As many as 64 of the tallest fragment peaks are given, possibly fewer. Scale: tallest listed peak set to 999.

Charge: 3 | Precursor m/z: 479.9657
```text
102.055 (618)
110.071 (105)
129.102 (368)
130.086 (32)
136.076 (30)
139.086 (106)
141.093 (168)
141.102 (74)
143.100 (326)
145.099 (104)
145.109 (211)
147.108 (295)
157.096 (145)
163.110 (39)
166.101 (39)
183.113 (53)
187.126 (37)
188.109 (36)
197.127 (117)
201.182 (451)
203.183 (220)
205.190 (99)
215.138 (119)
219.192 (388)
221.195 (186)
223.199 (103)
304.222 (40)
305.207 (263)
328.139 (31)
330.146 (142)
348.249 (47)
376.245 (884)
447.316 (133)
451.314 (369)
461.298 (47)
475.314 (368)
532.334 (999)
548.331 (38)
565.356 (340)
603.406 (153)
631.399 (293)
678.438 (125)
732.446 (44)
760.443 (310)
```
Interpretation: [+304.2054]-AVGVELNK[+304.2054], 0.99
Modified residues: an iTRAQ 8-plex tag on the N-terminus and an iTRAQ 8-plex tag on K8; Molecular formula: C50[13C]14H112N16[15N]2O18; Calculated monoisotopic mass: 1436.8812 Da; Share of listed intensity explained: 60%; Bonds covered: 7 of 7; From protein: Glutathione S-transferase D1 (GstD1, P20432); Protein's organism: Drosophila melanogaster; Order not shown by the fragments: none
Matched peaks: Imm-E (102.055) | internal VG-CO (129.102) | internal VG (157.096) | whole tag (305.207) | a1 (348.249) | b1 (376.245) | a2 (447.316) | y1 (451.314) | b2 (475.314) | b3 (532.334) | y2-NH3 (548.331) | y2 (565.356) | a4 (603.406) | b4 (631.399) | y3 (678.438) | a5 (732.446) | b5 (760.443)

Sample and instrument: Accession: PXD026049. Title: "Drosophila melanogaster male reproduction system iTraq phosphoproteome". Sample species: Drosophila melanogaster. Recorded for this sample: material: male reproductive system (testis, accessory gland, ejaculatory duct, ejaculatory bulb); extract: TiO2 phosphopeptide enrichment; mixed conditions: Wolbachia wMel-infected and uninfected males, 3 replicates each. Proteolytic enzyme: trypsin. The instrument was Q Exactive HF, and the fragmentation method was HCD.